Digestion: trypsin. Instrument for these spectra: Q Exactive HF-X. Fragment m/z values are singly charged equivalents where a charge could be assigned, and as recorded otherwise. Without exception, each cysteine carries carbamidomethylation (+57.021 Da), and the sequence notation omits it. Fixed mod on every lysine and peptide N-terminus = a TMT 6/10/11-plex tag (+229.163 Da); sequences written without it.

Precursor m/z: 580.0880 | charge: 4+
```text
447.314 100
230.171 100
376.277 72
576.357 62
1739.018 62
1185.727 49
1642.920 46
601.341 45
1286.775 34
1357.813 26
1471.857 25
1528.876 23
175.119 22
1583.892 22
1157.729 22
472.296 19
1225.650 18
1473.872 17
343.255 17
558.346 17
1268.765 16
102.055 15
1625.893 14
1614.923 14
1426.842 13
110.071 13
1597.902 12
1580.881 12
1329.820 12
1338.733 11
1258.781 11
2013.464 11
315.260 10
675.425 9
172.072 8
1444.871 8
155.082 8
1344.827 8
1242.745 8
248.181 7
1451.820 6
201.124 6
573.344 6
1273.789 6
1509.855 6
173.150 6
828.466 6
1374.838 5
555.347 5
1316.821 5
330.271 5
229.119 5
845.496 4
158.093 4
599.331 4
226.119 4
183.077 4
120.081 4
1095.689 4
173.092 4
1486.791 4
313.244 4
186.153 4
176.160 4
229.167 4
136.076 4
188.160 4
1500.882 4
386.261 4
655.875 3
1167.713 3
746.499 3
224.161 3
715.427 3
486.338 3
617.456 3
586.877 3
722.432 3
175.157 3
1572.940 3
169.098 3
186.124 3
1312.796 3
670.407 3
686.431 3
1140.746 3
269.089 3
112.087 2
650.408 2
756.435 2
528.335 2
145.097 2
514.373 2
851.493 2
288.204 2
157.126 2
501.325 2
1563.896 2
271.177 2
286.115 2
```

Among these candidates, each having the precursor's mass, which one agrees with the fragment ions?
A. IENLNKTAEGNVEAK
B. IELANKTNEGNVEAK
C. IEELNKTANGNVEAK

C; IEELNKTANGNVEAK.

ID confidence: 0.99
Fragment annotation: E immonium = 102.055 | internal TA-CO = 145.097 | internal TA-H2O = 155.082 | internal NG = 172.072 | internal TA = 173.092 | internal VE-CO = 201.124 | y2++ = 224.161 | internal VE = 229.119 | cleaved tag = 230.171 | internal NGN = 286.115 | a1+ = 315.260 | b1+ = 343.255 | y1+ = 376.277 | y2+ = 447.314 | b2+ = 472.296 | y3-H2O+ = 558.346 | a3+ = 573.344 | y3+ = 576.357 | b3+ = 601.341 | b8-H2O++ = 670.407 | y4+ = 675.425 | b10-NH3++ = 756.435 | b5+ = 828.466 | a6+ = 1157.729 | b6-H2O+ = 1167.713 | b6+ = 1185.727 | a7+ = 1258.781 | b7-H2O+ = 1268.765 | b7+ = 1286.775 | a8+ = 1329.820 | b8+ = 1357.813 | b9+ = 1471.857 | a10+ = 1500.882 | b10+ = 1528.876 | a11+ = 1614.923 | b11-NH3+ = 1625.893 | b11+ = 1642.920